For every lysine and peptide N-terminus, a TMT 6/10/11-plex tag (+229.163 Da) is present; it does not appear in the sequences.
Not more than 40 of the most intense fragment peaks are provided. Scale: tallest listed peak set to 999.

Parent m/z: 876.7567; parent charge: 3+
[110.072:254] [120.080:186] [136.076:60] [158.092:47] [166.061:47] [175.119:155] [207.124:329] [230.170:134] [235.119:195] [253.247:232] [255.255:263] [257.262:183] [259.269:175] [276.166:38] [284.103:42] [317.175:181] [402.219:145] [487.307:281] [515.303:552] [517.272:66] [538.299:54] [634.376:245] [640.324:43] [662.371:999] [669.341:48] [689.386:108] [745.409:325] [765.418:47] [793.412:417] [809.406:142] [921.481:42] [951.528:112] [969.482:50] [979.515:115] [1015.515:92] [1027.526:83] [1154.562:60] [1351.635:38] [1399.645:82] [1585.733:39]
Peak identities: 110.072 [immonium H]; 120.080 [immonium F]; 136.076 [immonium Y]; 158.092 [y1-NH3+]; 175.119 [y1+]; 207.124 [int PH-CO]; 230.170 [intact tag]; 235.119 [int PH]; 276.166 [y2+]; 402.219 [b2+]; 487.307 [a3+]; 515.303 [b3+]; 538.299 [y4+]; 634.376 [a4+]; 662.371 [b4+]; 669.341 [y5+]; 765.418 [a5+]; 793.412 [b5+]; 969.482 [y8+]; 1027.526 [b7+]; 1154.562 [y10+]; 1351.635 [y12-CH4SO+]
Suggested sequence: DGIFMPHWNM[Oxidation]NANSVMYVTR 75%; else DGIFM[Oxidation]PHWNMNANSVMYVTR 10%
The doubt is over which residue is modified.
From protein: Cupin type-1 domain-containing protein (KIW84_032049, A0A9D4XTC5)
Residues: 435-454
Species: Pisum sativum
Observed mass: 2627.248 Da

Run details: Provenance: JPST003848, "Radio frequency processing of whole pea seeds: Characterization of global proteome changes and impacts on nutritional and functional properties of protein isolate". Sample species: Lathyrus oleraceus subsp. oleraceus. Sample conditions: material: seed protein isolate. Proteolysis was carried out with trypsin. Instrument | Q Exactive.